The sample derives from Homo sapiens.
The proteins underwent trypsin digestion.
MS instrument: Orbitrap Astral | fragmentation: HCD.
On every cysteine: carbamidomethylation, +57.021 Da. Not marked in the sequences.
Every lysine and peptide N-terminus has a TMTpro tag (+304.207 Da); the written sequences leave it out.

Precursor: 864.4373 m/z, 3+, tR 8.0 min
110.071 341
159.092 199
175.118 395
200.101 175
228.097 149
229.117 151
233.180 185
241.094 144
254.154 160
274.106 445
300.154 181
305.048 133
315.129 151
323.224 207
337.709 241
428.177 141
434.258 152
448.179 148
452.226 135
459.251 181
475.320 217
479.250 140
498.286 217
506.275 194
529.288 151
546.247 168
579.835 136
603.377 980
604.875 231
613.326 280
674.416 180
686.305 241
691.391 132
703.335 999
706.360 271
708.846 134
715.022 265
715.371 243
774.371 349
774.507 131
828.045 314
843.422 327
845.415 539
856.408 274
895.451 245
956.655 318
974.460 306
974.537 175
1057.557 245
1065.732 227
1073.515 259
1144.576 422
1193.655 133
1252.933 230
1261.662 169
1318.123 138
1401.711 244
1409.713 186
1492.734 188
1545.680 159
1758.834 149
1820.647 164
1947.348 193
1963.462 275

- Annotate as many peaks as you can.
  y1+ +R 175.118
y6+ 703.335
y7+ +A 774.371
y8+ +A 845.415
y9+ +E 974.460
y10+ +V 1073.515
y11+ +A 1144.576
b2+ +GL 475.320
b3+ +Q 603.377
b4+ +A 674.416
b7+ +QDG 974.537
b10+ +TVS 1261.662
y6-NH3+ 686.305
b8-H2O+ 1057.557
int(AVE) 300.154
int(AQD) 315.129
imm W 159.092

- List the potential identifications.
    GLQAQDGTVSWAVEAAPQTSDR | confident

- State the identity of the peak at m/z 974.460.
  What appears at m/z 974.460 is y9+, namely the last 9 residues (EAAPQTSDR), charge 1+.

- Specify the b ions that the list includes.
  b2, b3, b4, b7 and b10.

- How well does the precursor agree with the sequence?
  Error in ppm: -1.8 (calculated m/z 864.4389).